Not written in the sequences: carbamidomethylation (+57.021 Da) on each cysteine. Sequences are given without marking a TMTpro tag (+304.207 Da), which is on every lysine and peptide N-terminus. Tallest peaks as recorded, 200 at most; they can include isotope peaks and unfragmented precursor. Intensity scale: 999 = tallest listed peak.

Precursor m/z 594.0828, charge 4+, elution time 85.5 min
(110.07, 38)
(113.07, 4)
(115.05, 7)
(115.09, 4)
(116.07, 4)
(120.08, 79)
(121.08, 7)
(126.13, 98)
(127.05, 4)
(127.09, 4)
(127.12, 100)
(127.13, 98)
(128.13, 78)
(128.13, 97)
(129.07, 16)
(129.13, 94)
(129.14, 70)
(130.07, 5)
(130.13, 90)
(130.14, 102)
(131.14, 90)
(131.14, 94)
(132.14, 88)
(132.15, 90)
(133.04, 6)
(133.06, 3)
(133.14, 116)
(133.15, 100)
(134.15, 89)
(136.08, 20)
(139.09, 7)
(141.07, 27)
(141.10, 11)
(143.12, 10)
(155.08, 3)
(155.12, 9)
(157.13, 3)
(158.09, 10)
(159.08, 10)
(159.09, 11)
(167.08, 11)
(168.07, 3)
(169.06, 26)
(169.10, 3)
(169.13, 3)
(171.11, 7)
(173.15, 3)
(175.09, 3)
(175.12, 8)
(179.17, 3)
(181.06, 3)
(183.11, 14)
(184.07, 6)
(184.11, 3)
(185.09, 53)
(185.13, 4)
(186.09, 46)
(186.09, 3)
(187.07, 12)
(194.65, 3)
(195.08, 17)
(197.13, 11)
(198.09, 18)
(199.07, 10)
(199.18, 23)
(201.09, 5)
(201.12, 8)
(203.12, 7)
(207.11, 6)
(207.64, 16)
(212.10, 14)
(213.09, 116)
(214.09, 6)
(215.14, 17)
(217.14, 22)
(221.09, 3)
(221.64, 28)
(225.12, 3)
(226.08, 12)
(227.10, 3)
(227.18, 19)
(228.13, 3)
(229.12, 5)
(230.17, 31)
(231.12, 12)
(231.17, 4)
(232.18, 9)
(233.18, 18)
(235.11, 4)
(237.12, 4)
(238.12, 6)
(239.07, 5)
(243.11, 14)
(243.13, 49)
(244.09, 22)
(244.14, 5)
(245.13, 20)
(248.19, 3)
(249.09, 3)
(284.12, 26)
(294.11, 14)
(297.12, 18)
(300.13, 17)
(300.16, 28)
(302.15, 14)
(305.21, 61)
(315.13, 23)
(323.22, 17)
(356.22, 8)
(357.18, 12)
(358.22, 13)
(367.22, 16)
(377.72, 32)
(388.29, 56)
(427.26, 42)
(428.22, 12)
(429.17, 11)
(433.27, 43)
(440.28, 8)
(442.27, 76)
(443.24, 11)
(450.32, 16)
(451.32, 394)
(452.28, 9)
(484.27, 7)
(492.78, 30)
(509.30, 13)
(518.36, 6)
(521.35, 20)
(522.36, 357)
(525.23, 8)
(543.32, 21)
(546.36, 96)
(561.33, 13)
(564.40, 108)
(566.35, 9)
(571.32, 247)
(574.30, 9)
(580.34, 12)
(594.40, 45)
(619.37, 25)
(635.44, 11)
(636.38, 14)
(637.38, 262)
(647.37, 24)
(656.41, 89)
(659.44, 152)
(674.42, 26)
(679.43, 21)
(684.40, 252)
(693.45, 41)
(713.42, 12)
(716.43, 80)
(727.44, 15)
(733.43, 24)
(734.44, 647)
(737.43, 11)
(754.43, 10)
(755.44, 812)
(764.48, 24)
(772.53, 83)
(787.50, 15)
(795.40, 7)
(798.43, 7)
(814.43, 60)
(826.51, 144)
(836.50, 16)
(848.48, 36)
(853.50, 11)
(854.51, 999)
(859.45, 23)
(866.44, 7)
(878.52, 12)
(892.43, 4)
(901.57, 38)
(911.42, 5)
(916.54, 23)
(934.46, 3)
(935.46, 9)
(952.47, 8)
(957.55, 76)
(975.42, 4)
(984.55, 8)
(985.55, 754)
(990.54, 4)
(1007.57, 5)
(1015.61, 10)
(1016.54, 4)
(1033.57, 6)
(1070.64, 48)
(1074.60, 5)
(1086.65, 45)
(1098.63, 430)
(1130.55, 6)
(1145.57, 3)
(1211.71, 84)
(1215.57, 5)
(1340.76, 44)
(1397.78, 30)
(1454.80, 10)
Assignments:
  110.07 imm H
  115.05 GG internal
  126.13 reporter ion
  127.12 reporter ion
  127.13 reporter ion
  128.13 reporter ion
  128.13 reporter ion
  129.07 GA internal
  129.13 reporter ion
  129.14 reporter ion
  130.13 reporter ion
  130.14 reporter ion
  131.14 reporter ion
  131.14 reporter ion
  132.14 reporter ion
  132.15 reporter ion
  133.14 reporter ion
  133.15 reporter ion
  134.15 reporter ion
  143.12 AV-CO internal
  157.13 IA-CO internal
  158.09 AN-CO internal
  159.08 EG-CO internal
  169.06 EG-H2O internal
  171.11 AV internal
  184.11 NP-CO internal
  185.09 PD-CO internal
  185.13 IA internal
  186.09 AN internal
  186.09 PD-CO internal isotope
  187.07 EG internal
  199.18 LL-CO internal
  203.12 VM-CO internal
  212.10 NP internal
  213.09 PD internal
  214.09 PD internal isotope
  215.14 EI-CO internal
  217.14 ML-CO internal
  221.64 b1^2+
  225.12 EI-H2O internal
  226.08 EGG-H2O internal
  227.18 LL internal
  231.12 VM internal
  243.11 GAN internal
  243.13 EI internal
  244.09 EGG internal
  244.14 EI internal isotope
  245.13 ML internal
  284.12 PDA internal
  300.13 GGAN internal
  300.16 LEG internal
  302.15 AVM internal
  305.21 cleaved tag
  315.13 EGGA internal
  356.22 LLE internal
  357.18 LEGG internal
  358.22 MLL internal
  442.27 b1
  451.32 y1
  484.27 b6-H2O^2+
  522.36 y2
  543.32 a2
  571.32 b2
  619.37 y3-H2O
  637.38 y3
  656.41 a3
  684.40 b3
  716.43 y4-H2O
  727.44 a4
  734.44 y4
  737.43 b4-H2O
  755.44 b4
  826.51 a5
  836.50 b5-H2O
  848.48 y5
  854.51 b5
  957.55 a6
  985.55 b6
  1016.54 y8-NH3
  1070.64 a7
  1098.63 b7
  1145.57 y9-NH3
  1211.71 b8
  1340.76 b9
  1397.78 b10
  1454.80 b11
Best candidate: HEIAVMLLEGGANPDAK
Confidence: 99%
Not ruled out: none in contention
Modified residues: only the fixed ones
Molecular formula: C92[13C]14H175N23[15N]4O31S
Bonds covered: 16 of 16
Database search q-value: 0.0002
Source protein: 26S proteasome non-ATPase regulatory subunit 10 (Psmd10, Q9Z2X3)
Precursor neutral mass: 2372.302 Da
Order not fixed by the main ion series: none

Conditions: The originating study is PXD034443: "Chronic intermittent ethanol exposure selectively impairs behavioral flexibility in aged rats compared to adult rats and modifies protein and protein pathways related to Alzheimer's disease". Sample: Rattus norvegicus. Sample conditions: material: hippocampus; time: young adult (8 weeks old at start); tmt mix: ethanol gavage and water gavage rats; fraction: 5. The proteins had been digested by trypsin. MS used: Q Exactive HF.